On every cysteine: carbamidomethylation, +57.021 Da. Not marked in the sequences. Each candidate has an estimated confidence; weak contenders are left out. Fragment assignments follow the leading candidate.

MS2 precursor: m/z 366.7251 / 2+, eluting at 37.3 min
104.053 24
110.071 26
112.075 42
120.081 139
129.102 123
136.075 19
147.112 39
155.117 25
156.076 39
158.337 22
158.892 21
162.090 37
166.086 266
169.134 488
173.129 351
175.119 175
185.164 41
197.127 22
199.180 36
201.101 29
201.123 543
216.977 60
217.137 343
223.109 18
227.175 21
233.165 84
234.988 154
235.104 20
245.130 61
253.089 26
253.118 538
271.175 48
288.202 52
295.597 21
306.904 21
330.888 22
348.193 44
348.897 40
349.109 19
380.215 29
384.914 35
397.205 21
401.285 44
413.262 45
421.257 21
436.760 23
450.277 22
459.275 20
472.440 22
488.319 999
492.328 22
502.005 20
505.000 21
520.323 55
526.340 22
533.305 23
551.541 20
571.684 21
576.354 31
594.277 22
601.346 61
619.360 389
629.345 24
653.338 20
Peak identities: 175.12 y1 +R, 288.20 y2 +L, 401.29 y3 +I, 488.32 y4 +S, 619.36 y5 +M, 245.13 b2 +LM, 271.18 y2-NH3, 601.35 y5-H2O, 217.14 a2, 104.05 immonium M
Suggested sequence: LMSILR (prob. 0.98)
Modifications: none
Elemental formula: C32H61N9O8S
Calculated monoisotopic mass: 731.4364 Da
Cleavages seen: 5 of 5
Neutral mass: 731.436 Da
Stretches of unproven order: none

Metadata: Recorded for this sample: run type: standard. Ion dissociation was performed by HCD. Sample: chemically synthesised peptides.